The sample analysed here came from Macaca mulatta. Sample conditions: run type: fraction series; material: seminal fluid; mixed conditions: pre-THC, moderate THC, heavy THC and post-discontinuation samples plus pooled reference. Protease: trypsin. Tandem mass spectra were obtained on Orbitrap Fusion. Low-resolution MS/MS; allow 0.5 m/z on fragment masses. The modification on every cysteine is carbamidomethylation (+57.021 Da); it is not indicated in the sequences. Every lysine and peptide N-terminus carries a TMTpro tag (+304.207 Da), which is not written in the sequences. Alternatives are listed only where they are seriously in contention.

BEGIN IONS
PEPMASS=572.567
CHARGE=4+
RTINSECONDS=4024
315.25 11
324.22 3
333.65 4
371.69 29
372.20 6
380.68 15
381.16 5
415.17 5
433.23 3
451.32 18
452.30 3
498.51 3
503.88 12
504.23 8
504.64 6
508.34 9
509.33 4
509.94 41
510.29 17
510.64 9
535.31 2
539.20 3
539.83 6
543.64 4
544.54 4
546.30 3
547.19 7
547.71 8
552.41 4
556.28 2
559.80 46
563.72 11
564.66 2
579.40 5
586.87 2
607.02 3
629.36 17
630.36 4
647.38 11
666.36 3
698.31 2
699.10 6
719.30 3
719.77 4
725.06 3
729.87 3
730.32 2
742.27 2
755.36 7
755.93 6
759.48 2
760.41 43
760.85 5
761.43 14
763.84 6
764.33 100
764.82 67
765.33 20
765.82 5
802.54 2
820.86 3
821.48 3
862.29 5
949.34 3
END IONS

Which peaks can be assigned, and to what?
{"y1+": 451.32, "y2+": 579.40, "y3+": 666.36, "y10++": 764.33, "b2+": 546.30, "b3+": 647.38, "b4+": 760.41, "b4++": 380.68, "b3-H2O+": 629.36, "y1+ 13C": 452.30}

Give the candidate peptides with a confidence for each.
QITIPSQEQEYSQK
How sure: confident

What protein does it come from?
Semenogelin II (A0A5F8AN13), residues 443 to 456; the same sequence is also encoded elsewhere (other genes: 1).